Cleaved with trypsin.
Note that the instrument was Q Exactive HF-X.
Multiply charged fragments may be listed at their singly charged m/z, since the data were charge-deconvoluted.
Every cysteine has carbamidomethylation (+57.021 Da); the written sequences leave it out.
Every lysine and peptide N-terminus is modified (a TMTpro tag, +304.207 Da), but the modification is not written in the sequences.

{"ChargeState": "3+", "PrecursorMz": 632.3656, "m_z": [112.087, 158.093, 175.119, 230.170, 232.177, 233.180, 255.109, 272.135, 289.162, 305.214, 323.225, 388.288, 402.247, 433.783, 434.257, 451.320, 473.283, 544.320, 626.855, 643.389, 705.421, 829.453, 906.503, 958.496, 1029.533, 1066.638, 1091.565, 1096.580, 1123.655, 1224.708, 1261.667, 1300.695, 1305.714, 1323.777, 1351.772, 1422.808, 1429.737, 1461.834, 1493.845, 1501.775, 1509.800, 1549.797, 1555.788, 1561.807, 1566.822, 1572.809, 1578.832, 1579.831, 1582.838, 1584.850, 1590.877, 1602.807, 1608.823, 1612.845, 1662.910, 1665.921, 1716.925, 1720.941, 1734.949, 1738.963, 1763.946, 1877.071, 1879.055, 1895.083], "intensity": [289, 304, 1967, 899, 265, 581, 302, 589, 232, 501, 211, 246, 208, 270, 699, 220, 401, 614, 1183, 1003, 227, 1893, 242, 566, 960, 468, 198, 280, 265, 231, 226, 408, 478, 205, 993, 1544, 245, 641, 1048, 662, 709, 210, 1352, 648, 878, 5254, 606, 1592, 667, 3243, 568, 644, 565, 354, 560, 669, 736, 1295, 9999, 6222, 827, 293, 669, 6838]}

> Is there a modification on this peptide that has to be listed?
No, none to report.

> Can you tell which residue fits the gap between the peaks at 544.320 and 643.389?
A gap of 99.069 fits valine (V), residue mass 99.068.

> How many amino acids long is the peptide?
Residues: 12.

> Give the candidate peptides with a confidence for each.
- EKAEGEVAALNR	firm

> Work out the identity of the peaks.
112.087 immonium R-NH3; 158.093 y1-NH3+; 175.119 y1+; 272.135 y2-NH3+; 289.162 y2+; 305.214 whole tag; 402.247 y3+; 433.783 b2++; 434.257 b1+; 473.283 y4+; 544.320 y5+; 626.855 b6++; 643.389 y6+; 829.453 y8+; 958.496 y9+; 1029.533 y10+; 1066.638 b4+; 1123.655 b5+; 1323.777 a7+; 1351.772 b7+; 1422.808 b8+; 1461.834 y11+; 1493.845 b9+; 1895.083 parent+